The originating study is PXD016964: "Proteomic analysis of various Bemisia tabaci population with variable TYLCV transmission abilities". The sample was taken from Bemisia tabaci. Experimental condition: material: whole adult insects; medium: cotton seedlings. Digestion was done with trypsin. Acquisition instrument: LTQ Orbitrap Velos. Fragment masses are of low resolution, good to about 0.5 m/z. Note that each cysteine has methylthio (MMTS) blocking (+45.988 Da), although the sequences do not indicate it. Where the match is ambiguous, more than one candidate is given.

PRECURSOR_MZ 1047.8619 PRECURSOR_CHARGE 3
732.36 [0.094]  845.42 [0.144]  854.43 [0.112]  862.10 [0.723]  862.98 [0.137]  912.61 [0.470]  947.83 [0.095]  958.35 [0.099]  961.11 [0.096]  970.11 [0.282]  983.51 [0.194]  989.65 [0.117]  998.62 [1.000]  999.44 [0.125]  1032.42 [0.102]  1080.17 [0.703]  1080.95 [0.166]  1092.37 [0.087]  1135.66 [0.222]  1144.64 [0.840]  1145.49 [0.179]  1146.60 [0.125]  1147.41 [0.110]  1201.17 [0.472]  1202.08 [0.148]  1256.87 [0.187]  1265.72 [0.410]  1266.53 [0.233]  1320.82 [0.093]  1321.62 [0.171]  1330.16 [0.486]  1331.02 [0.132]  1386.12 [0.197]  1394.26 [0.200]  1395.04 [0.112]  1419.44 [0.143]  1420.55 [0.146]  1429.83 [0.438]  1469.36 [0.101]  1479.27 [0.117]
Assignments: y6 = 732.36, y7 = 845.42, y8 = 958.35, y15 2+ = 862.10, y16 2+ = 912.61, y17 2+ = 970.11, y18 2+ = 998.62, y19 2+ = 1080.17, y20 2+ = 1144.64, y21 2+ = 1201.17, y22 2+ = 1265.72, y23 2+ = 1330.16, y24 2+ = 1394.26, y25 2+ = 1429.83, y26 2+ = 1479.27, b8 = 854.43, b9 = 983.51, y17-H2O 2+ = 961.11, y18-H2O 2+ = 989.65, y20-H2O 2+ = 1135.66
First choice: LAVAQEEIEYGDTPGNFHLVIINDNLEK - 99%
Elemental formula: C140H217N35O47
Bonds covered: 15 of 27
From protein: guanylate kinase (BEMITA_LOCUS12863, A0A9P0AK79)
Location: 153-180
Measured neutral mass: 3140.564 Da